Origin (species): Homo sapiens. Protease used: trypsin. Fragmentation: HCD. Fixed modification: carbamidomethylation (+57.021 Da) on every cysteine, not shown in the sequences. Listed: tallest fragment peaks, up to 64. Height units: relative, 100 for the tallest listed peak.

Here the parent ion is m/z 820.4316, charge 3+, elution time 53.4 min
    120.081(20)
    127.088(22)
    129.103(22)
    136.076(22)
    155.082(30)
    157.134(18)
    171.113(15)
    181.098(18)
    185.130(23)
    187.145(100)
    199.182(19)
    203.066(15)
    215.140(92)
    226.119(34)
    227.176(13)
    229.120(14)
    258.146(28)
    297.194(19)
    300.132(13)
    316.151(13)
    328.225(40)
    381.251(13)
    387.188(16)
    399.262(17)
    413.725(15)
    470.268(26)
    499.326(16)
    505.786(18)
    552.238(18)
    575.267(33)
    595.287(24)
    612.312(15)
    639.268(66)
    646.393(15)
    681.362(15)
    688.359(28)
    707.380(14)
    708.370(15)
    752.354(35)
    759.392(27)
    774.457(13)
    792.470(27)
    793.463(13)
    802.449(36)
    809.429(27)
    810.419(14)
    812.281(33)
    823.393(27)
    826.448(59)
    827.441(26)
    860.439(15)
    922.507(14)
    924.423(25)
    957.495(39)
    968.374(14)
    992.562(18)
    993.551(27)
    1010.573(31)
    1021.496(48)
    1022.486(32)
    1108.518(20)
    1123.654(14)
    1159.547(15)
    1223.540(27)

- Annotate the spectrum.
  187.145 (a(2)), 215.140 (b(2)), 639.268 (y(5)), 826.448 (b(8)), 1021.496 (y(9)), 328.225 (b(3)), 957.495 (y(9)-CH4SO), 752.354 (y(6)), 575.267 (y(5)-CH4SO), 1010.573 (b(10)), 688.359 (y(6)-CH4SO), 258.146 (y(2)-H2O), 759.392 (y(7)-CH4SO), 809.429 (b(8)-NH3), 823.393 (y(7)), 993.551 (b(10)-NH3), 1223.540 (y(11)), 470.268 (PTALS internal), 185.130 (LA internal), 129.103 (y(1)-H2O), 1108.518 (y(10)), 199.182 (LL-CO internal), 157.134 (LA-CO internal), 992.562 (b(10)-H2O), 552.238 (y(4)), 399.262 (b(4)), 387.188 (y(3)-H2O), 681.362 (b(7)-NH3), 860.439 (y(8)-CH4SO), 203.066 (DS internal), 922.507 (b(9)-NH3), 229.120 (LD internal), 1123.654 (b(11)), 227.176 (LL internal), 381.251 (b(4)-H2O), 300.132 (QGN internal), 316.151 (LDS internal)

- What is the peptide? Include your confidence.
    TLLAQGNQIALLDSPTALSM(+15.99)EEK (prob. 99%)